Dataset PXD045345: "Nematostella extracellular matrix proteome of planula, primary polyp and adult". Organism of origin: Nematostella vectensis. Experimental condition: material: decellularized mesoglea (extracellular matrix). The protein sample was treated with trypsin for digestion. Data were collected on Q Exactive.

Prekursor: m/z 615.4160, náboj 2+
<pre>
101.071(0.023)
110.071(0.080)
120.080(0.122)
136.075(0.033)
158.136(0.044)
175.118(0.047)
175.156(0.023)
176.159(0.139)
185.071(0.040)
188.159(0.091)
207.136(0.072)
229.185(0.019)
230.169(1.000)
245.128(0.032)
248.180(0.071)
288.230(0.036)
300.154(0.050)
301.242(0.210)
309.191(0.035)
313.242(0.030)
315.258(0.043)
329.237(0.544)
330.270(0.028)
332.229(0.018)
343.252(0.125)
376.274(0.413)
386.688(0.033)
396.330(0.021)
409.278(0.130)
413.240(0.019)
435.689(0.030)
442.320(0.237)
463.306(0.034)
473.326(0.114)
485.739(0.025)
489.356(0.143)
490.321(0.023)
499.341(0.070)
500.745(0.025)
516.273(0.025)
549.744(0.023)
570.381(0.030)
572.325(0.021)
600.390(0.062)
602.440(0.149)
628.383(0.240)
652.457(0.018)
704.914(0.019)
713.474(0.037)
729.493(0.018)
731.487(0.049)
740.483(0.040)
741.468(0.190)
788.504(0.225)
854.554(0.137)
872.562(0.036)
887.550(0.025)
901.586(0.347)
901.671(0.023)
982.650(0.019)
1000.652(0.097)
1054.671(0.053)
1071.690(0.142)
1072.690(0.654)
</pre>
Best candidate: (tmt)-VLGELLK(tmt) (99%)
Modified residues: a TMT 6/10/11-plex tag on the N-terminus and a TMT 6/10/11-plex tag on K7
Theoretical neutral mass: 1228.8161 Da
Bonds covered: 6 of 6
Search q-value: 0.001
Protein match: Uncharacterized protein (NEMVEDRAFT_v1g100342, A7S0Z8)
Ion assignments: 230.169: cleaved tag | 300.154: LGE internal | 301.242: a1+ | 329.237: b1+ | 376.274: y1+ | 413.240: LGEL internal | 442.320: b2+ | 489.356: y2+ | 499.341: b3+ | 600.390: a4+ | 602.440: y3+ | 628.383: b4+ | 713.474: y4-H2O+ | 731.487: y4+ | 741.468: b5+ | 788.504: y5+ | 854.554: b6+ | 901.586: y6+